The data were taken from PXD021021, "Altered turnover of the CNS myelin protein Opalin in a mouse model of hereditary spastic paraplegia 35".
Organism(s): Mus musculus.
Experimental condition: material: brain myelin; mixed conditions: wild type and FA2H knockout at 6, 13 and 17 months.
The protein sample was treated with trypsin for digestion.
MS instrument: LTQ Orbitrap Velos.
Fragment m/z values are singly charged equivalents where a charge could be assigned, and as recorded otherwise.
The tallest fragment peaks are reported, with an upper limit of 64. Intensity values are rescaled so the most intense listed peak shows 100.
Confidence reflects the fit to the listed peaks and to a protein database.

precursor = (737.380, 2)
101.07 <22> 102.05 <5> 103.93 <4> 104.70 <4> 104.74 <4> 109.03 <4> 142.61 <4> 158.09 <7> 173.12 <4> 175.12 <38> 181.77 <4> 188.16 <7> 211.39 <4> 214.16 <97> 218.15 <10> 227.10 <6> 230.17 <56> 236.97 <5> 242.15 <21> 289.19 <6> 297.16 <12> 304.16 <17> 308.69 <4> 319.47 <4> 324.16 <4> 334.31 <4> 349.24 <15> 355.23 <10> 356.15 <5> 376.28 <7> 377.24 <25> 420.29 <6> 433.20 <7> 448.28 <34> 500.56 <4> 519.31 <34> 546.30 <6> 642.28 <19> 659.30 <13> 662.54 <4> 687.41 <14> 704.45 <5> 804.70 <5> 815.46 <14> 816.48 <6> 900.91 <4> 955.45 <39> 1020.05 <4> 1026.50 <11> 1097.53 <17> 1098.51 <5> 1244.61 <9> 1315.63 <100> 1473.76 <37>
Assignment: [TMT6plex]-FAAPAQPEEER
Confidence: near certain
Lower-ranked matches: none close
Calculated monoisotopic mass: 1472.7462 Da | Intensity explained: 54% | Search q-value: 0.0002 | Organism: Mus musculus | Precursor neutral mass: 1472.745 Da | Order taken from the database: P4-A5, P7-E8
What each peak is: 101.07 Imm-Q; 102.05 Imm-E; 158.09 y1-NH3; 175.12 y1; 230.17 intact tag; 297.16 internal PAQ; 304.16 y2; 349.24 a1; 377.24 b1; 420.29 a2; 433.20 y3; 448.28 b2; 519.31 b3; 642.28 y5-NH3; 659.30 y5; 687.41 b5; 815.46 b6; 955.45 y8; 1026.50 y9; 1097.53 y10; 1473.76 precursor